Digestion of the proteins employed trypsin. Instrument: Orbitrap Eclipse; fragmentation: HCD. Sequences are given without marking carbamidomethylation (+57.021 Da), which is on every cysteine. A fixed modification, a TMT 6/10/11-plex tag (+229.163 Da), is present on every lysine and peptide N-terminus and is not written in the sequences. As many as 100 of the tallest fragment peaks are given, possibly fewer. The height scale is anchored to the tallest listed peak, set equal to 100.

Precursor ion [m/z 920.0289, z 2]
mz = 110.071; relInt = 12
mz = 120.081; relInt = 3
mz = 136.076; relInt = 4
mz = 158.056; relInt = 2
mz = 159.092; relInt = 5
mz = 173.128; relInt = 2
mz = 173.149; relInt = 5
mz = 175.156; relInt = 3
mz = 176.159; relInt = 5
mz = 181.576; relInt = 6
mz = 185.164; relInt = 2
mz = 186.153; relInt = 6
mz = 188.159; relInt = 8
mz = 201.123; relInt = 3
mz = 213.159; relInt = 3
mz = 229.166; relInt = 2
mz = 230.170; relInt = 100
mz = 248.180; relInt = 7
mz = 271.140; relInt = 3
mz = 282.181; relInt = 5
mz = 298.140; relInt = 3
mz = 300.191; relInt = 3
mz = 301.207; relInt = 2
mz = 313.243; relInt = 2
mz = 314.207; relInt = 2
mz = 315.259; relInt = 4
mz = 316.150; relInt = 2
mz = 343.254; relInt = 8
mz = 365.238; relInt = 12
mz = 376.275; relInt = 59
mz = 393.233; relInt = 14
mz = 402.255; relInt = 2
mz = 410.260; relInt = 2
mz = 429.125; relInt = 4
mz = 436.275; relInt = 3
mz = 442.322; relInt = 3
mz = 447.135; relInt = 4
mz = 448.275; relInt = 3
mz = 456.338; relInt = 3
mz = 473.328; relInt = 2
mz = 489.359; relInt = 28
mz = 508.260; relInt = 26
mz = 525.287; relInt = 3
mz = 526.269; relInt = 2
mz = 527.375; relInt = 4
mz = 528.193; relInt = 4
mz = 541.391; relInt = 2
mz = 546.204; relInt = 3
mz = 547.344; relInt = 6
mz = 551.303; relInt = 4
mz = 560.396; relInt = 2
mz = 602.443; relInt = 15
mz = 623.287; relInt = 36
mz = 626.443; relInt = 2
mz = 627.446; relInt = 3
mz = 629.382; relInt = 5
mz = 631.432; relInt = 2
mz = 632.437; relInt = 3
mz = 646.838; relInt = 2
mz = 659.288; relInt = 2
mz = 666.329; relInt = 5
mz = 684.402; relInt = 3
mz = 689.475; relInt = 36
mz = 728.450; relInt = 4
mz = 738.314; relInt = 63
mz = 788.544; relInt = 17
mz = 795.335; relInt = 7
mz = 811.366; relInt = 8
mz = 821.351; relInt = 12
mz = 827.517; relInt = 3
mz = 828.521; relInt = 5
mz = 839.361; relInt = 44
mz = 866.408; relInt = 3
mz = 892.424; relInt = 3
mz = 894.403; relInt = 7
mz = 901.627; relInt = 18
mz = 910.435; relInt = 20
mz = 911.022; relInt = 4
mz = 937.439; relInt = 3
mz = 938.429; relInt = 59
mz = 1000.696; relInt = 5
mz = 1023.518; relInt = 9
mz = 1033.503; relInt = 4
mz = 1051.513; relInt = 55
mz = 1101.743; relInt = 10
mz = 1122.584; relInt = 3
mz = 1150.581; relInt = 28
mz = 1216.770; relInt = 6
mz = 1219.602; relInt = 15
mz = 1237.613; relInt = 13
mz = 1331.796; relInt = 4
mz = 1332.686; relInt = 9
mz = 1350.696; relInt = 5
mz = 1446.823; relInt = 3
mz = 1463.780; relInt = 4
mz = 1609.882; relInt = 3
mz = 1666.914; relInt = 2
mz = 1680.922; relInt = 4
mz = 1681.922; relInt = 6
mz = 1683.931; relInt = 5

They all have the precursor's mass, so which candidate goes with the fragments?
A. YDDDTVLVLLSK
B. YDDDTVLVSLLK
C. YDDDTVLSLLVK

B, YDDDTVLVSLLK. How many b and y ions does each candidate match? 18 for A, 22 for B and 16 for C.

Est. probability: 99%
Marked peaks: imm(Y) at 136.076; internal TV-28 at 173.128; internal VL-28 at 185.164; internal TV at 201.123; internal VL at 213.159; intact tag at 230.170; internal LVS-18 at 282.181; internal DTV-18 at 298.140; internal LVS at 300.191; internal TVL at 314.207; internal DTV at 316.150; a1 at 365.238; y1 at 376.275; b1 at 393.233; internal DDDT at 447.135; y2 at 489.359; b2 at 508.260; y3 at 602.443; b3 at 623.287; y4 at 689.475; b4 at 738.314; y5 at 788.544; a5 at 811.366; b5-18 at 821.351; b5 at 839.361; y6 at 901.627; a6 at 910.435; precursor-18^2 at 911.022; b6 at 938.429; y7 at 1000.696; a7 at 1023.518; b7-18 at 1033.503; b7 at 1051.513; y8 at 1101.743; a8 at 1122.584; b8 at 1150.581; y9 at 1216.770; b9-18 at 1219.602; b9 at 1237.613; y10 at 1331.796; b10-18 at 1332.686; b10 at 1350.696; y11 at 1446.823; b11 at 1463.780